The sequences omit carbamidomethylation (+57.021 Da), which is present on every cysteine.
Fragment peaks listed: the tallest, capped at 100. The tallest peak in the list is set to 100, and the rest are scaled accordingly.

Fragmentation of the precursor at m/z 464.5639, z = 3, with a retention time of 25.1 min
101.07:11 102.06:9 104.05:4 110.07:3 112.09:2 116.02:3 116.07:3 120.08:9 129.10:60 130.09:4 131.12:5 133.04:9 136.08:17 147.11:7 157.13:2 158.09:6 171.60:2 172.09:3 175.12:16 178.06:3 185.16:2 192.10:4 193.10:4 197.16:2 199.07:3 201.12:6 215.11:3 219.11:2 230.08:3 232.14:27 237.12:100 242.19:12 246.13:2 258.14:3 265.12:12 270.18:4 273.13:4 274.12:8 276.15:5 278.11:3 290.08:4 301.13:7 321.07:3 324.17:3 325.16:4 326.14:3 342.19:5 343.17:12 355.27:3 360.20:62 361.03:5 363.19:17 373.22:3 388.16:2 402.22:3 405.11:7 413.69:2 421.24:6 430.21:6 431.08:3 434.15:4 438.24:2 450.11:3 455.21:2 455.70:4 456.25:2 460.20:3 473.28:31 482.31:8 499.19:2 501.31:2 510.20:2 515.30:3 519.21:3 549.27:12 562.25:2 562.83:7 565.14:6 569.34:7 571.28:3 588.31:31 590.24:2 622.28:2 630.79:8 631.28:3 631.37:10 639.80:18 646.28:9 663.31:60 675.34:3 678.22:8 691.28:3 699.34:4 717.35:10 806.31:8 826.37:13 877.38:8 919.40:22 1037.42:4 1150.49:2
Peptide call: IKLCCEDIQGR (very high)
Modified residues: only the fixed ones
Mass error: +0.1 ppm
Share of listed intensity explained: 41%
Bonds covered: 10 of 10
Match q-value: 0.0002
Protein match: Small ribosomal subunit protein eS1 (BN1205_022930, B9PGG2)
Position in protein: 84-94
Species: Toxoplasma gondii
Neutral mass: 1390.670 Da
Order not fixed by the main ion series: none
Peak labels: y1 (175.12); y2 (232.14); y3 (360.20); y4 (473.28); y5 (588.31); y6 (717.35); y7 (877.38); y8 (1037.42); y8^2 (519.21); y10^2 (639.80); b2 (242.19); b3 (355.27); b4 (515.30); b7 (919.40); b7^2 (460.20); y1-NH3 (158.09); y2-NH3 (215.11); y3-H2O (342.19); y3-NH3 (343.17); y3-NH3^2 (172.09); y4-NH3 (456.25); y5-NH3 (571.28); y6-H2O (699.34); y8-H2O^2 (510.20); y10-H2O^2 (630.79); y10-NH3^2 (631.28); internal KLC (402.22); internal CED (405.11); internal LCC (434.15); internal CCE (450.11); internal KLCC (562.25); internal CCED (565.14); Imm-Q (101.07); Imm-E (102.06); Imm-R-NH3 (112.09); Imm-C(cam) (133.04)
Probable co-eluting peptide: TYNWSEK, 2+, precursor 464.21. Ions: y1 (147.11); b2 (265.12); y2 (276.15); y3 (363.19); y4 (549.27); y5 (663.31); y6 (826.37)

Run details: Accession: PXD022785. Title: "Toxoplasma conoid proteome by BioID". Species sampled: Toxoplasma gondii RH. Sample details: strain: RH Δku80 TATi; material: tachyzoites; treatment: biotin; dose: 150 µM; time: 24 h; medium: ED1 medium in human foreskin fibroblasts; extract: streptavidin pulldown. Protease used: trypsin. The instrument in this experiment was Q Exactive.